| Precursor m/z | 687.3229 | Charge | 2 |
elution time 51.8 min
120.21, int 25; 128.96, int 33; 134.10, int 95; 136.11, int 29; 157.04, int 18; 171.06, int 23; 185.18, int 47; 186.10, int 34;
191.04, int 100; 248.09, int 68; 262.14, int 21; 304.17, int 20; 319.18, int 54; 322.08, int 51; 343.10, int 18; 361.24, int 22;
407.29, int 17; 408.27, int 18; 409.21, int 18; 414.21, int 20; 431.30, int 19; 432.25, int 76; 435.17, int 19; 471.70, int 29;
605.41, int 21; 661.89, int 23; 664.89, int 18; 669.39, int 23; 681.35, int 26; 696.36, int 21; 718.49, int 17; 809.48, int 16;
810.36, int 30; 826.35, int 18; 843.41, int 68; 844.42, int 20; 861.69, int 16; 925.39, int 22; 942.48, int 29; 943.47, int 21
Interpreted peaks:
m/z 134.10: y1 +D
m/z 191.04: y2 +G
m/z 248.09: y3 +G
m/z 319.18: y4 +A
m/z 432.25: y5 +L
m/z 322.08: b3 +SSM[+15.9949]
m/z 435.17: b4 +I
m/z 696.36: b6 +FN
m/z 843.41: b7 +F
m/z 942.48: b8 +V
m/z 414.21: y5-H2O
m/z 157.04: b2-H2O
m/z 304.17: b3-H2O
m/z 826.35: b7-NH3
m/z 925.39: b8-NH3
m/z 407.29: a4
m/z 120.21: F immonium
m/z 844.42: b7 iso1
m/z 943.47: b8 iso1
Putative peptide: SSM[+15.9949]IFNFVLAGGD, very high, 99%
Modifications: oxidation on M3
Theoretical neutral mass: 1372.6333 Da
Precursor mass error: -1.5 ppm
Explained intensity: 60%
Protein's organism: Ruminiclostridium cellulolyticum
Measured neutral mass: 1372.631 Da
Termini: one end was not made by the enzyme

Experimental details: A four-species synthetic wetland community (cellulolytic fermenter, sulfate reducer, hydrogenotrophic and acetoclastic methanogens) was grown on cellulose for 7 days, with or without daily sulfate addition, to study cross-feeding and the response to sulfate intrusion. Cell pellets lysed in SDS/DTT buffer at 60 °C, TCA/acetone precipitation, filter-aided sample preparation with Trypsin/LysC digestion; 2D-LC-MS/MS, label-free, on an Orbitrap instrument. Recorded for this sample: organism: Ruminiclostridium cellulolyticum + Desulfovibrio vulgaris + Methanospirillum hungatei + Methanosaeta concilii; strain: H10 + Hildenborough + JF-1 + GP6; material: cells (quad-culture cell pellet); medium: modified VM medium with 10 g/L cellulose. Digest: trypsin. The fragmentation method was HCD, and the measurements were made on LTQ Orbitrap Elite. Fragment m/z values are accurate only to about 0.5.